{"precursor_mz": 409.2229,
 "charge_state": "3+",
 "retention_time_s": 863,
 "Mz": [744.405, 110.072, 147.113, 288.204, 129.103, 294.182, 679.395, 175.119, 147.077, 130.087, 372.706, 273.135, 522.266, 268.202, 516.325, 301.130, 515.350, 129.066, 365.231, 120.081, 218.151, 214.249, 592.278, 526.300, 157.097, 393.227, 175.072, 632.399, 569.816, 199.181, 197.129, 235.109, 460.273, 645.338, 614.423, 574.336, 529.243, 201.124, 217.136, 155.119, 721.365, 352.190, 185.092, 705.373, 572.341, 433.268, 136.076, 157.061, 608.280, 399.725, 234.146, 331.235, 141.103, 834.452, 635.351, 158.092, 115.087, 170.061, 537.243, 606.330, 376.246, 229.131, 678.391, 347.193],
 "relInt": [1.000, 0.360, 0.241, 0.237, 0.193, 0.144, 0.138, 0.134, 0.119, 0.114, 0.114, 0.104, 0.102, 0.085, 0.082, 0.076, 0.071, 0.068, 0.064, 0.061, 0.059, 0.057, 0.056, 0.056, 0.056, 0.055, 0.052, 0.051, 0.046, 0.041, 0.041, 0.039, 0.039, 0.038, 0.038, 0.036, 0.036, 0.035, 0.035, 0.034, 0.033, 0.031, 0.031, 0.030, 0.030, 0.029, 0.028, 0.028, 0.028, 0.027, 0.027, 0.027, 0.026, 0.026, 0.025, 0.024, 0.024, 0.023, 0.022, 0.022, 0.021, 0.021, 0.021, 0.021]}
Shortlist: {"SSDANHVALLAK": "99%"}
Modifications: none; Formula: C52H88N16O18; Calculated monoisotopic mass: 1224.6463 Da; Precursor mass error: +0.5 ppm; Intensity explained: 29%; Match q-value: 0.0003; Protein match: Coatomer subunit alpha (copa, Q6DRK5); Taxon: Danio rerio
Matched peaks: H immonium at 110.072 | y1 at 147.113 | y1-H2O at 129.103 | a2 at 147.077 | y1-NH3 at 130.087 | y2 at 218.151 | y10++ at 526.300 | b2 at 175.072 | y11++ at 569.816 | y9-NH3++ at 460.273 | y6 at 614.423 | y2-NH3 at 201.124 | y8++ at 433.268 | b2-H2O at 157.061 | y3 at 331.235 | y7++ at 376.246

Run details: The specimen is from Danio rerio. The sample: material: gastrointestinal tract. Cleavage enzyme: trypsin. The measurements used Q Exactive HF as the mass spectrometer and HCD for fragmentation.